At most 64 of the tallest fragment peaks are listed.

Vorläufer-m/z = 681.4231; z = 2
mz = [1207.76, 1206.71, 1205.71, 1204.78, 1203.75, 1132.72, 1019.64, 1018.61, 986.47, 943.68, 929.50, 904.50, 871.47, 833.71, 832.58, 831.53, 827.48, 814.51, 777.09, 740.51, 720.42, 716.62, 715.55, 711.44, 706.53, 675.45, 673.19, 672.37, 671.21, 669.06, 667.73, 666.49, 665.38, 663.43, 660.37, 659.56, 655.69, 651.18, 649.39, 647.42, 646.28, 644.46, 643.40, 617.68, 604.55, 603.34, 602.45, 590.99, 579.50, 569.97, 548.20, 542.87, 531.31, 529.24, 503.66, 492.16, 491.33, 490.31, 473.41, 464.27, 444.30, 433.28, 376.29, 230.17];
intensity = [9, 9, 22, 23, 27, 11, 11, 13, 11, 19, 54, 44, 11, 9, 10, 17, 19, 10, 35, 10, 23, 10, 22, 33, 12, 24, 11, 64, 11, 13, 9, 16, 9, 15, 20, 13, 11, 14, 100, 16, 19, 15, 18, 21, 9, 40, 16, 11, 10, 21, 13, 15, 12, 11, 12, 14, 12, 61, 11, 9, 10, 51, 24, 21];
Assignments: y1 376.29, y2 433.28, y3 548.20, y4 647.42, y6 831.53, b2 444.30, b3 531.31, b4 602.45, b5 715.55, b6 814.51, b7 929.50, b8 986.47, precursor-H2O++ 672.37, b5 iso1 716.62, y6 iso1 832.58
What it could be:
#1 [+229.1629]-TLSALVDGK[+229.1629], firm
Modified residues: a TMT 6/10/11-plex tag on the N-terminus and a TMT 6/10/11-plex tag on K9
Chemical formula: C55[13C]8H110N12[15N]2O18
Calculated monoisotopic mass: 1360.8332 Da
Share of listed intensity explained: 27%
Cleavages seen: 7 of 8
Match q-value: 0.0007
Observed mass: 1360.832 Da
Stretches of unproven order: T1-L2

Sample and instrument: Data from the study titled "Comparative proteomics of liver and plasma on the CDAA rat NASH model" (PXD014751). The sample was obtained from Rattus norvegicus. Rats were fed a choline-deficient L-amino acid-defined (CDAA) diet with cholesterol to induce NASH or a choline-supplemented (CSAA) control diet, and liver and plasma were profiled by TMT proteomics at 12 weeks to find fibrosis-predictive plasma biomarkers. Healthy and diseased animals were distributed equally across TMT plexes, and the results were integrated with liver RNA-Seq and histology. The protein sample was treated with trypsin for digestion. Mass spectrometer: Orbitrap Fusion Lumos. Fragmentation method: CID. MS2 resolution: low (0.5 m/z tolerance).